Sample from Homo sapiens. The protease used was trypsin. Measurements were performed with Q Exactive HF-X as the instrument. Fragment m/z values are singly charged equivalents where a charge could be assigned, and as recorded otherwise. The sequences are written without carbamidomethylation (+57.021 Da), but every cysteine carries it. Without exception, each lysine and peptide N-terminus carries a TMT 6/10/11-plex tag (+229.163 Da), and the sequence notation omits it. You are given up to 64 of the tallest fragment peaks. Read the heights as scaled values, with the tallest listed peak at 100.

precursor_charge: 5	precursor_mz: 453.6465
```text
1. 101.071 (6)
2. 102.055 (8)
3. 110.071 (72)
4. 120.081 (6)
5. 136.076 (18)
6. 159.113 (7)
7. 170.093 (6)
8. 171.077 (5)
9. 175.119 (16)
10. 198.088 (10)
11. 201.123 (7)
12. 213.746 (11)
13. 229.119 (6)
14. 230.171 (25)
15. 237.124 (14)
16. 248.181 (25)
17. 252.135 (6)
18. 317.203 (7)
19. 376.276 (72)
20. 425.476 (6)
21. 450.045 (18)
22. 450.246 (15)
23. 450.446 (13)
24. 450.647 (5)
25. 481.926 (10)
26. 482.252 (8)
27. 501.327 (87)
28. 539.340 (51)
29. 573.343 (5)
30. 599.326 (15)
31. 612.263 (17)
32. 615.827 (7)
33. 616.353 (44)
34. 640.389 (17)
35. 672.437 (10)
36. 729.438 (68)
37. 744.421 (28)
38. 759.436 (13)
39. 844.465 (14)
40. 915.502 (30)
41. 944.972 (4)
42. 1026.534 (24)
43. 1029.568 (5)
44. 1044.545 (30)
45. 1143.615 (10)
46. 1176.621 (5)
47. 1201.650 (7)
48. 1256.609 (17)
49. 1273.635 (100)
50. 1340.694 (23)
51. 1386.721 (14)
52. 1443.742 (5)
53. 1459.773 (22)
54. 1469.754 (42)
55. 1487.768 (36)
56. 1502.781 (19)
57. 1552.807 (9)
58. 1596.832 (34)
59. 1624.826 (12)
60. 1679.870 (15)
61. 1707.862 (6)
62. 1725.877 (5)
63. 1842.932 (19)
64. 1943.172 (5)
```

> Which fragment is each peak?
y1 376.276
y2 539.340
y3 640.389
b1 317.203
b5 744.421
b7 1029.568
b9 1273.635
b10 1386.721
b11 1487.768
b12 1624.826
b13 1725.877
b14(2+) 944.972
y4-18 759.436
y10-18 1502.781
b9-17 1256.609
b11-18 1469.754
b13-18 1707.862
a11 1459.773
a12 1596.832
precursor-18(5+) 450.045
precursor-17(5+) 450.246
int DI-28 201.123
int DI 229.119
immonium E 102.055
immonium H 110.071
immonium Y 136.076
tag ion 230.171
precursor-17(5+) 13C 450.446
precursor-17(5+) 13C2 450.647

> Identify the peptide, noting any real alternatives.
SVGRDEREDITHTYK
How sure: 0.99

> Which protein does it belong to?
Protein-glutamine gamma-glutamyltransferase 2 (TGM2, P21980), residues 430 to 444.

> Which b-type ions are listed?
b1, b5, b7, b9, b10, b11, b12, b13 and b14.